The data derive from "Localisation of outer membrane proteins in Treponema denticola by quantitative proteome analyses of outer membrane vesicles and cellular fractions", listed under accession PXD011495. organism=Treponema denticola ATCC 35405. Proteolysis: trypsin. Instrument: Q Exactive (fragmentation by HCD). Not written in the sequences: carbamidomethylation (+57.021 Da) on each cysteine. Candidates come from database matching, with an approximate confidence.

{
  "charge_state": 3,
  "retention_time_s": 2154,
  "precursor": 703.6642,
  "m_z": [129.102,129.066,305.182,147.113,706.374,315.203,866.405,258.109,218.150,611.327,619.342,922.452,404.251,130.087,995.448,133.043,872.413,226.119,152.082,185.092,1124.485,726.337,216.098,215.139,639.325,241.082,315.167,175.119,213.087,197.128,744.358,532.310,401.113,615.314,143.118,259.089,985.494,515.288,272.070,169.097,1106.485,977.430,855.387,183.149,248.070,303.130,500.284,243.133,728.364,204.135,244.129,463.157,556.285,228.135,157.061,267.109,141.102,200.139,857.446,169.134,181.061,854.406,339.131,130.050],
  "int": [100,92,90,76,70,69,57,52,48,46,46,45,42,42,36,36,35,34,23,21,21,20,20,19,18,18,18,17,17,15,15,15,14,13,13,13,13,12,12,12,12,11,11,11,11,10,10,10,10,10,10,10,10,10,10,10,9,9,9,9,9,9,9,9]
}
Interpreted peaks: 147.113 = y1 +K, 218.150 = y2 +A, 305.182 = y3 +S, 404.251 = y4 +V, 532.310 = y5 +Q, 619.342 = y6 +S, 706.374 = y7 +S, 866.405 = y8 +C, 995.448 = y9 +E, 1124.485 = y10 +E, 129.066 = b2 +GA, 258.109 = b3 +E, 728.364 = b7, 872.413 = b9 +SG, 985.494 = b10 +L, 129.102 = y1-H2O, 130.087 = y1-NH3, 200.139 = y2-H2O, 515.288 = y5-NH3, 977.430 = y9-H2O, 1106.485 = y10-H2O, 854.406 = b9-H2O, 855.387 = b9-NH3, 215.139 = int(EL-CO), 216.098 = int(SQ), 228.135 = int(QV), 243.133 = int(EL), 244.129 = int(DK), 248.070 = int(CS), 303.130 = int(SSQ), 315.167 = int(SQV), 133.043 = Imm-C(cam)
Suggested sequence: GAELDKNSGLEECSSQVSAK
How sure: 99%
Not ruled out: none in contention
Molecular formula: C84H141N25O36S | Theoretical neutral mass: 2107.9692 Da | Error: +0.8 ppm | Intensity explained: 65% | From protein: CoA-substrate-specific enzyme activase domain protein (TDE_1695, Q73M16) | Position in protein: 702-721 | Neutral mass: 2107.971 Da | Residues whose order the peaks leave open: G1-A2, L4-N7, S8-G9